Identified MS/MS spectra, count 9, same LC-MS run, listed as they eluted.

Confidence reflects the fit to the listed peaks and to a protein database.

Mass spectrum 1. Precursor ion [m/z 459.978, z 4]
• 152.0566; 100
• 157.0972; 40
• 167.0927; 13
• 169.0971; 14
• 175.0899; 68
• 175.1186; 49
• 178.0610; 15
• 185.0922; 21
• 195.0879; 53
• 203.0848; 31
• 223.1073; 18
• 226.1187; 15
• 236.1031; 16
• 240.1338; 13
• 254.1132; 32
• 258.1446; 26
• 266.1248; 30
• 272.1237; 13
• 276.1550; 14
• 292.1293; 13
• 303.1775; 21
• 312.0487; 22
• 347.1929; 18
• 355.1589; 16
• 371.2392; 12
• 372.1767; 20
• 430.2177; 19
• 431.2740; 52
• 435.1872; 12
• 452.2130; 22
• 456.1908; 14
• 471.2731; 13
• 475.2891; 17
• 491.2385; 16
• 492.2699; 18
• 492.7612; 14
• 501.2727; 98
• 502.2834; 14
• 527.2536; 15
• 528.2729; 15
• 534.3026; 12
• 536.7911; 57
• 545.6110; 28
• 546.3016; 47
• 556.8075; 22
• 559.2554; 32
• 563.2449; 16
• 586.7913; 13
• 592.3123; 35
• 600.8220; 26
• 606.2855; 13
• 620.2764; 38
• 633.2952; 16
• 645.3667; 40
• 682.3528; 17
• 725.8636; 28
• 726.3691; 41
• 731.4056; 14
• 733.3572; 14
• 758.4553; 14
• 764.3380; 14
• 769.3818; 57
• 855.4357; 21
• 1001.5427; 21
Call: MAPSSYQAPTRGDKAEK - 0.99
PTMs: none
Formula: C77H125N23O27S
Calculated monoisotopic mass: 1835.8836 Da
Bonds covered: 10 of 16
Organism: Ruegeria pomeroyi
Assigned peaks: 501.2727 y9++ | 175.0899 a2+ | 536.7911 y10++ | 769.3818 y14++ | 726.3691 y13++ isotope | 592.3123 y11-NH3++ | 254.1132 int PSS-H2O | 203.0848 b2+ | 545.6110 y15+++ | 725.8636 y13++ | 600.8220 y11++ | 258.1446 y2-H2O+ | 1001.5427 y9+ | 347.1929 y3+ | 492.2699 y9-H2O++ | 475.2891 y4+ | 682.3528 y12++ | 563.2449 int PSSYQ | 527.2536 int PTRGD | 528.2729 y10-NH3++ | 492.7612 y9-NH3++ | 276.1550 y2+ | 456.1908 b5-H2O+ | 272.1237 int PSS | 435.1872 int PSSY
Probably mixed in: GHAPQELVDQRK (3+, m/z 459.91): 195.0879 b2+ | 266.1248 b3+ | 431.2740 y3+ | 491.2385 b5+ | 546.3016 y4+ | 620.2764 b6+ | 645.3667 y5+ | 758.4553 y6+

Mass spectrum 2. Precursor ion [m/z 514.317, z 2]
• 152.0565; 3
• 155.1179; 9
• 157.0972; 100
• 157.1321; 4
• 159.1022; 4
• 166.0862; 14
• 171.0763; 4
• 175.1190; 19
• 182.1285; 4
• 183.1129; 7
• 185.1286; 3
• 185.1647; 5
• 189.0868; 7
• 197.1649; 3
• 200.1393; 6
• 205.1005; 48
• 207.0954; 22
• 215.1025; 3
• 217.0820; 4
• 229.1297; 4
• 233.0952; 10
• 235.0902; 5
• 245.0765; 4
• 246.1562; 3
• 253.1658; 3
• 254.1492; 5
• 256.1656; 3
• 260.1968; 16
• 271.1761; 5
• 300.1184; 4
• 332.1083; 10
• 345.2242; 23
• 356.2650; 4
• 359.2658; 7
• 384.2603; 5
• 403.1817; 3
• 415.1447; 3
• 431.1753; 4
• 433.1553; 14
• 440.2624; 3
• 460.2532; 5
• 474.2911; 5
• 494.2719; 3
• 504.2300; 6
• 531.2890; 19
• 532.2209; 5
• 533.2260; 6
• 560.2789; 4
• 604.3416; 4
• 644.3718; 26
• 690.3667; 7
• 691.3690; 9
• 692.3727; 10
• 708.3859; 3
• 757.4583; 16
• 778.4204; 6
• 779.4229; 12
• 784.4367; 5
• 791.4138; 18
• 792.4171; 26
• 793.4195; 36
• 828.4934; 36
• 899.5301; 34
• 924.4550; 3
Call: KAALLADVAR - 0.99
PTMs: none
Formula: C45H82N14O13
Calculated monoisotopic mass: 1026.6186 Da
Bonds covered: 9 of 9
Organism: Ruegeria pomeroyi
Assigned peaks: 828.4934 y8+ | 899.5301 y9+ | 644.3718 y6+ | 345.2242 y3+ | 175.1190 y1+ | 531.2890 y5+ | 757.4583 y7+ | 183.1129 b2-NH3+ | 200.1393 b2+ | 254.1492 b3-NH3+ | 384.2603 b4+ | 271.1761 b3+ | 460.2532 y4+ | 356.2650 a4+ | 182.1285 b2-H2O+ | 229.1297 y2-NH3+ | 256.1656 int AAL | 253.1658 b3-H2O+ | 246.1562 y2+

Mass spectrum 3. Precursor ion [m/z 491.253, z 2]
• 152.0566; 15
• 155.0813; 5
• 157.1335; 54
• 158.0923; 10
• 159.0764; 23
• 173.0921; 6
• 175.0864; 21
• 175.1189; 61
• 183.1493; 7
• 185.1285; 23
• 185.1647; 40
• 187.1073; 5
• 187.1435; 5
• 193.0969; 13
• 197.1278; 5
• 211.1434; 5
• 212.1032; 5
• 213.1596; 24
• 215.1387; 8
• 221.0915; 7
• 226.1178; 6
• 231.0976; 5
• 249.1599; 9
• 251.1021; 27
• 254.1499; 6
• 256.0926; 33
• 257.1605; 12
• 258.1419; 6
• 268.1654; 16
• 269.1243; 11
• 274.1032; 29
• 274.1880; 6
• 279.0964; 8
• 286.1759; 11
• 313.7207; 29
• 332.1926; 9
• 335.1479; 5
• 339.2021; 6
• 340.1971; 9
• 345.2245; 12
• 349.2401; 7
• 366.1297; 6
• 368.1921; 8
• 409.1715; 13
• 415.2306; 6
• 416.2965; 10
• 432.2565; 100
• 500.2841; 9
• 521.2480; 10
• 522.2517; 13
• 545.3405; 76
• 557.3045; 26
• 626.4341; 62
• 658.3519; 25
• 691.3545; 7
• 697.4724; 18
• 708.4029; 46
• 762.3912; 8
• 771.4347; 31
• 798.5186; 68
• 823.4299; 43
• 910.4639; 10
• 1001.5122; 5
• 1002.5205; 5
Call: ASDYISAVR - 0.99
PTMs: none
Formula: C42H68N12O15
Calculated monoisotopic mass: 980.4927 Da
Bonds covered: 8 of 8
Organism: Ruegeria pomeroyi
Assigned peaks: 432.2565 y4+ | 545.3405 y5+ | 175.1189 y1+ | 708.4029 y6+ | 823.4299 y7+ | 256.0926 b3-H2O+ | 274.1032 b3+ | 159.0764 b2+ | 257.1605 y2-NH3+ | 345.2245 y3+ | 158.0923 y1-NH3+ | 910.4639 y8+ | 415.2306 y4-NH3+ | 366.1297 int SDY | 274.1880 y2+
Probably mixed in: AITAPILKR (2+, m/z 491.82): 185.1285 b2+ | 286.1759 b3+ | 416.2965 y3+ | 626.4341 y5+ | 697.4724 y6+ | 798.5186 y7+

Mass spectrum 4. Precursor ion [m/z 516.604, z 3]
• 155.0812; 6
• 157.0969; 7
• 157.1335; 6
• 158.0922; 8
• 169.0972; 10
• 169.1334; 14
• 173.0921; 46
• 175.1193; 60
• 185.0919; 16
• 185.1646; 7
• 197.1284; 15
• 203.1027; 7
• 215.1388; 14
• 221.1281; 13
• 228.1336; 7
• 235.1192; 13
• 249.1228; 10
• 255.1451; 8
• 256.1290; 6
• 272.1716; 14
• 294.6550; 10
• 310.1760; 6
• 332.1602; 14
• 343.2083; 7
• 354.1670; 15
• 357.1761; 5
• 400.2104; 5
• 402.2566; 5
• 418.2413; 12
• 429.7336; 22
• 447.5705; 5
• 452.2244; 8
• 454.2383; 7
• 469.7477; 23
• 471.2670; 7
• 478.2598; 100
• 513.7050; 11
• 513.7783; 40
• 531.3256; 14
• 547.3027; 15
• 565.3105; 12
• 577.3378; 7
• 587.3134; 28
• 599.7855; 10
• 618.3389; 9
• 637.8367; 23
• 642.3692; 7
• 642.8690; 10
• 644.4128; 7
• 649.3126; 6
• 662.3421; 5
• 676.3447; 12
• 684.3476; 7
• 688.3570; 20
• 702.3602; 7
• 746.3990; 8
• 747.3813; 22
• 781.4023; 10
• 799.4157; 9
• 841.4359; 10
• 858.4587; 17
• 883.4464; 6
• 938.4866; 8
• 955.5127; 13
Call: TATTFAPPVMEARR - 0.99
PTMs: none
Formula: C67H110N20O20S
Calculated monoisotopic mass: 1546.7926 Da
Bonds covered: 9 of 13
Organism: Ruegeria pomeroyi
Assigned peaks: 478.2598 y8++ | 175.1193 y1+ | 173.0921 b2+ | 513.7783 y9++ | 587.3134 y10++ | 637.8367 y11++ | 469.7477 y8-NH3++ | 429.7336 y7++ | 688.3570 y12++ | 858.4587 y7+ | 185.0919 int TT-H2O | 197.1284 int PV | 169.1334 int PV-CO | 221.1281 int TF-CO | 955.5127 y8+ | 841.4359 y7-NH3+ | 169.0972 int AP | 249.1228 int TF | 158.0922 y1-NH3+ | 938.4866 y8-NH3+ | 203.1027 int TT | 684.3476 int PVMEAR | 256.1290 b3-H2O+ | 155.0812 b2-H2O+ | 662.3421 y5+ | 357.1761 b4-H2O+ | 402.2566 y3+

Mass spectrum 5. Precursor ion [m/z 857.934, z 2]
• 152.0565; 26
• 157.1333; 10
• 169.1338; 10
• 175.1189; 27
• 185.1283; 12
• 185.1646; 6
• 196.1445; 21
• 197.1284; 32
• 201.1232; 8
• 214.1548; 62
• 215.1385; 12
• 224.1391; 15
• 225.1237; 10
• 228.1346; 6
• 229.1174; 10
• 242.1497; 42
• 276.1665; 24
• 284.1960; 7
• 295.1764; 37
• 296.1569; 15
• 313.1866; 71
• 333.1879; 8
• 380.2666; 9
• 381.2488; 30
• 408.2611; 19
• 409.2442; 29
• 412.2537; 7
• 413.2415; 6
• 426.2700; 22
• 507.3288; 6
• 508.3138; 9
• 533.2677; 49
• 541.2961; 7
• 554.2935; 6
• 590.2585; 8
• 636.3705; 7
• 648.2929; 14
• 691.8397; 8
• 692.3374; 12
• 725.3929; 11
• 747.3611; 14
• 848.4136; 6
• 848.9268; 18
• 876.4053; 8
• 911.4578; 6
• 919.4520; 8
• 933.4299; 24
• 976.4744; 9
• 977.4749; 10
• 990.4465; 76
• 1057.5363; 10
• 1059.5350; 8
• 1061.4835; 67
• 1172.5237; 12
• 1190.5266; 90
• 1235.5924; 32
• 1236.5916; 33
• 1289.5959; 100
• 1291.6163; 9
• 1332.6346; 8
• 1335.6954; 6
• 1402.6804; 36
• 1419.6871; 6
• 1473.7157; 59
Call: QIAIVEAGGEVDQETR - 0.99
PTMs: none
Formula: C71H119N21O28
Calculated monoisotopic mass: 1713.8533 Da
Bonds covered: 13 of 15
Organism: Ruegeria pomeroyi
Assigned peaks: 1289.5959 y12+ | 1190.5266 y11+ | 990.4465 y9+ | 313.1866 b3+ | 1061.4835 y10+ | 214.1548 a2+ | 1473.7157 y14+ | 533.2677 y4+ | 242.1497 b2+ | 295.1764 b3-H2O+ | 1402.6804 y13+ | 409.2442 b4-NH3+ | 175.1189 y1+ | 933.4299 y8+ | 276.1665 y2+ | 426.2700 b4+ | 408.2611 b4-H2O+ | 848.9268 precursor-H2O++ | 296.1569 b3-NH3+ | 224.1391 b2-H2O+ | 747.3611 y6+ | 648.2929 y5+ | 1172.5237 y11-H2O+ | 185.1283 int IA | 225.1237 b2-NH3+ | 229.1174 int VE | 157.1333 int IA-CO | 508.3138 b5-NH3+ | 201.1232 int VE-CO | 876.4053 y7+ | 636.3705 b6-H2O+ | 284.1960 int AIV | 507.3288 b5-H2O+ | 413.2415 int AIVE

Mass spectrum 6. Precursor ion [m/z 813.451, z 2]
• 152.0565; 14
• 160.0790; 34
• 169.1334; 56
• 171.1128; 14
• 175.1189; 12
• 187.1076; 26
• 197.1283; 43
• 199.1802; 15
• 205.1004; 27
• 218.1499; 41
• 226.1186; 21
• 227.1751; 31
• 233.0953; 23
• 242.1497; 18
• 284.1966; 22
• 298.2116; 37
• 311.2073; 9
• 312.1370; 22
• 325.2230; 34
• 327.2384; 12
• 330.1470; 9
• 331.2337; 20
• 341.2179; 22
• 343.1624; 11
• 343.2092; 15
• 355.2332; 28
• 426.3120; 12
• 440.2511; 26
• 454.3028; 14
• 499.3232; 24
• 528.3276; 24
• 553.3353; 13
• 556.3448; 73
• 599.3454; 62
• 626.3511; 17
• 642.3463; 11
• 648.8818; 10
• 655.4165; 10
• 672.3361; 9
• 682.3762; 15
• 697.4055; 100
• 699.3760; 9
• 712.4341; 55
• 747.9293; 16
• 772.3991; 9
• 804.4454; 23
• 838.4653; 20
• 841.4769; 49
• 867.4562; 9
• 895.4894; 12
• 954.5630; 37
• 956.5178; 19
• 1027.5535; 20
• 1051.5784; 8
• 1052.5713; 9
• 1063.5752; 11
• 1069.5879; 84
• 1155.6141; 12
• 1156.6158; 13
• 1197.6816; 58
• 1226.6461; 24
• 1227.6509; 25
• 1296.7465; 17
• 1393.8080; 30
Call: MTPVKDIEGVGPALAK - 0.99
PTMs: none
Formula: C72H124N18O22S
Calculated monoisotopic mass: 1624.8858 Da
Bonds covered: 13 of 15
Organism: Ruegeria pomeroyi
Assigned peaks: 697.4055 y14++ | 1069.5879 y11+ | 556.3448 y6+ | 599.3454 y12++ | 1197.6816 y12+ | 169.1334 int PV-CO | 712.4341 y8+ | 841.4769 y9+ | 197.1283 int PV | 218.1499 y2+ | 954.5630 y10+ | 325.2230 int PVK | 1393.8080 y14+ | 205.1004 a2+ | 440.2511 int PVKD | 499.3232 y5+ | 233.0953 b2+ | 804.4454 precursor-H2O++ | 312.1370 b3-H2O+ | 226.1186 int GPA | 331.2337 y3+ | 1296.7465 y13+ | 747.9293 y15++ | 682.3762 int PVKDIE | 553.3353 int PVKDI | 343.1624 int EGVG | 655.4165 y7+ | 648.8818 y13++ | 330.1470 b3+ | 672.3361 b6+ | 1051.5784 y11-H2O+

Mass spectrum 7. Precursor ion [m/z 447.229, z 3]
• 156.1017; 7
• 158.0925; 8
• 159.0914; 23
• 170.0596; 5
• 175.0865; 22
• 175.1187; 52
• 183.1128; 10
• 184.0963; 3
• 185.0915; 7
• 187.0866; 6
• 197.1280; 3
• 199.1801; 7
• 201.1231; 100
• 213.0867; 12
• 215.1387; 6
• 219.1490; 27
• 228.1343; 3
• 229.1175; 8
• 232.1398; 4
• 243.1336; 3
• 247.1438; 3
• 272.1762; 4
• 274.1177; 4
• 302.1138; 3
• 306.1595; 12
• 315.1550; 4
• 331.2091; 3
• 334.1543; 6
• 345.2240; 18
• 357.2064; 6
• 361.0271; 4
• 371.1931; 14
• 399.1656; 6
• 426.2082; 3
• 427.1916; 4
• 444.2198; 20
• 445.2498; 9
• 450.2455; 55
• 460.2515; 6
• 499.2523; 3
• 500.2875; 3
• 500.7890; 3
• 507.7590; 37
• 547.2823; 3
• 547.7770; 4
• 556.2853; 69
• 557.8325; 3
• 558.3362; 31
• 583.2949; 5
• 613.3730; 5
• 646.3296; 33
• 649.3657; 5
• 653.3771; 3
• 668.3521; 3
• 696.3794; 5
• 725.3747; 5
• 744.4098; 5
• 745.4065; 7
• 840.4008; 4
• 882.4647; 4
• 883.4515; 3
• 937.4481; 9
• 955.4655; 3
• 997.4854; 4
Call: DLPDWLRPGDR - 0.99
PTMs: none
Formula: C59H90N18O18
Calculated monoisotopic mass: 1338.6680 Da
Bonds covered: 6 of 10
Organism: Ruegeria pomeroyi
Assigned peaks: 201.1231 a2+ | 556.2853 y9++ | 450.2455 y7++ | 175.1187 y1+ | 507.7590 y8++ | 159.0914 immonium W | 444.2198 y4+ | 371.1931 y9+++ | 213.0867 int PD | 158.0925 y1-NH3+ | 229.1175 b2+ | 185.0915 int PD-CO | 399.1656 int PDW | 357.2064 y6++ | 696.3794 y6-NH3+ | 547.7770 y9-NH3++ | 274.1177 int DW-CO | 997.4854 y8-NH3+ | 427.1916 y4-NH3+ | 882.4647 y7-NH3+ | 302.1138 int DW | 547.2823 y9-H2O++ | 668.3521 int PDWLR | 426.2082 y4-H2O+

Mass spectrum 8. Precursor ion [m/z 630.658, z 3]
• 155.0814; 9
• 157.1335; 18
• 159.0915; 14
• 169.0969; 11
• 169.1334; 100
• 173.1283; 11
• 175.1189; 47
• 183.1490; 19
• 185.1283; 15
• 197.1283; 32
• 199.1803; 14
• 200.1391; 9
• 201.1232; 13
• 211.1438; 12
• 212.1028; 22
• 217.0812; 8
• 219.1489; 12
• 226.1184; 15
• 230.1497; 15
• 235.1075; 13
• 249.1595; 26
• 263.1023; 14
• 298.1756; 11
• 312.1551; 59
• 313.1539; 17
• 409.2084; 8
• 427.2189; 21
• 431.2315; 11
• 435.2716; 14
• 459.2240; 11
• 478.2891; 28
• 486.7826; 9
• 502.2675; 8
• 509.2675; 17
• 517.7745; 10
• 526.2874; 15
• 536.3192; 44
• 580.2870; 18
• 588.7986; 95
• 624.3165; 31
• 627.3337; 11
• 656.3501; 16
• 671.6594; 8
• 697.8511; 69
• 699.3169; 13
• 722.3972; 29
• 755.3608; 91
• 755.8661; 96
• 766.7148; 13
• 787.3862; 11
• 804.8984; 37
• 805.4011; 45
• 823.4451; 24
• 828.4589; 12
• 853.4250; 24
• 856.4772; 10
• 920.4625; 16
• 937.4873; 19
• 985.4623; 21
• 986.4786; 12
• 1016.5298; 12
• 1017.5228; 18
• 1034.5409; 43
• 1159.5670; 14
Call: LAPVDFAPGAFGPGDFRR - 0.90
PTMs: none
Formula: C88H128N24O23
Calculated monoisotopic mass: 1888.9584 Da
Bonds covered: 8 of 17
Organism: Ruegeria pomeroyi
Assigned peaks: 755.8661 y14++ isotope | 588.7986 y11++ | 755.3608 y14++ | 697.8511 y13++ | 312.1551 int PVD | 175.1189 y1+ | 805.4011 y15++ isotope | 804.8984 y15++ | 624.3165 y12++ | 478.2891 y3+ | 853.4250 y16++ | 212.1028 int GPG | 157.1335 a2+ | 580.2870 y11-NH3++ | 185.1283 b2+ | 226.1184 int APG | 1159.5670 y11-NH3+ | 459.2240 int PVDF | 787.3862 y7-NH3+
Probably mixed in: TKPLSEVTPNTWTFLR (3+, m/z 630.68): 230.1497 b2+ | 435.2716 y3+ | 536.3192 y4+ | 722.3972 y5+ | 823.4451 y6+ | 856.4772 b8+ | 937.4873 y7+ | 1034.5409 y8+

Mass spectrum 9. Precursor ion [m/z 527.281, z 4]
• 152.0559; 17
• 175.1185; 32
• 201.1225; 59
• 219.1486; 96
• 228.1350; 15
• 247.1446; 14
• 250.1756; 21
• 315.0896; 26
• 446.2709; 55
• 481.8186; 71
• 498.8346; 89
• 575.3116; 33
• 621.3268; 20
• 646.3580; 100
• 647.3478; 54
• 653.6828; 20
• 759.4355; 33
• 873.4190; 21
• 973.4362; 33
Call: FVDLLNRDMDKLAEALSR - 0.90
PTMs: none
Formula: C91H152N26O29S
Calculated monoisotopic mass: 2105.0939 Da
Bonds covered: 7 of 17
Organism: Ruegeria pomeroyi
Assigned peaks: 646.3580 y6+ | 219.1486 a2+ | 201.1225 int LS | 446.2709 y4+ | 759.4355 y7+ | 575.3116 y5+ | 175.1185 y1+ | 653.6828 y17+++ | 228.1350 int LN | 247.1446 b2+

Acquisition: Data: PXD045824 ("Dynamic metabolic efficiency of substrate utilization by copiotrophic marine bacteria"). Species in the dataset: Alteromonas macleodii and Ruegeria pomeroyi DSS-3. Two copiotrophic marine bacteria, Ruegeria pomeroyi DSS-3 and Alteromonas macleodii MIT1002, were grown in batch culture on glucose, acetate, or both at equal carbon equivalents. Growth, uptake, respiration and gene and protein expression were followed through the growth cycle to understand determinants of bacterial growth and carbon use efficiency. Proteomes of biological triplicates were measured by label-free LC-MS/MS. Conditions of this sample: strain: DSS-3; material: cells; medium: glucose + acetate. The digestion used trypsin. Spectra from Orbitrap Fusion.